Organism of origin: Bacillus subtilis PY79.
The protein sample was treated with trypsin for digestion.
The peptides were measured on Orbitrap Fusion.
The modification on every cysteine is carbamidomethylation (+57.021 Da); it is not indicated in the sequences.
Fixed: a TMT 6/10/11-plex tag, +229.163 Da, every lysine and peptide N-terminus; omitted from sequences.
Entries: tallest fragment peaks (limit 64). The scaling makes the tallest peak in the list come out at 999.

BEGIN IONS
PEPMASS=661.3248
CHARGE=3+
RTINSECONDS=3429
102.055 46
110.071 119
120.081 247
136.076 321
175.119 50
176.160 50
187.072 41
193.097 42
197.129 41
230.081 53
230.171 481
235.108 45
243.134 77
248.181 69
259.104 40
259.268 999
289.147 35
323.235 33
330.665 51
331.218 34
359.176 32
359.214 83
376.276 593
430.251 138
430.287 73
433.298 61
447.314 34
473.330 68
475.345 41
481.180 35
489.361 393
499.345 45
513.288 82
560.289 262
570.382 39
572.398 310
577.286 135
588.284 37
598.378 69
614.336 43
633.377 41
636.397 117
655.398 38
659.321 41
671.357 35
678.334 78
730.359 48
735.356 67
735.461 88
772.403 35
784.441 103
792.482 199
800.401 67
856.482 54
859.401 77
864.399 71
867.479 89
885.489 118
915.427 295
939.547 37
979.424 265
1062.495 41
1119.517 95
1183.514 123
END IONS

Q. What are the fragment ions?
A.
  376.276 y(1) +K
  489.361 y(2) +L
  636.397 y(3) +M[Oxidation]
  856.482 y(5) +GY
  359.214 b(1) +E
  430.251 b(2) +A
  577.286 b(3) +M[Oxidation]
  678.334 b(4) +T
  735.356 b(5) +G
  864.399 b(6) +E
  979.424 b(7) +D
  1183.514 b(9) +FG
  572.398 y(3)-CH4SO
  735.461 y(4)-CH4SO
  792.482 y(5)-CH4SO
  939.547 y(6)-CH4SO
  513.288 b(3)-CH4SO
  614.336 b(4)-CH4SO
  671.357 b(5)-CH4SO
  800.401 b(6)-CH4SO
  915.427 b(7)-CH4SO
  1062.495 b(8)-CH4SO
  1119.517 b(9)-CH4SO
  331.218 a(1)
  102.055 imm E
  120.081 imm F
  136.076 imm Y
  230.171 cleaved tag

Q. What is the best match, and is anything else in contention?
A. EAM[Oxidation]TGEDFGYM[Oxidation]LK
ID confidence: almost certain

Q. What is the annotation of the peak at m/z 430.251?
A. The identity of the m/z 430.251 peak is b(2): the first 2 residues (EA), charge 1+.

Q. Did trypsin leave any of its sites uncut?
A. No missed sites.

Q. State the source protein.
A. N-acetyldiaminopimelate deacetylase (ykuR, O34916), residues 317 to 329.

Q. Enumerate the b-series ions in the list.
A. b1, b2, b3, b4, b5, b6, b7 and b9.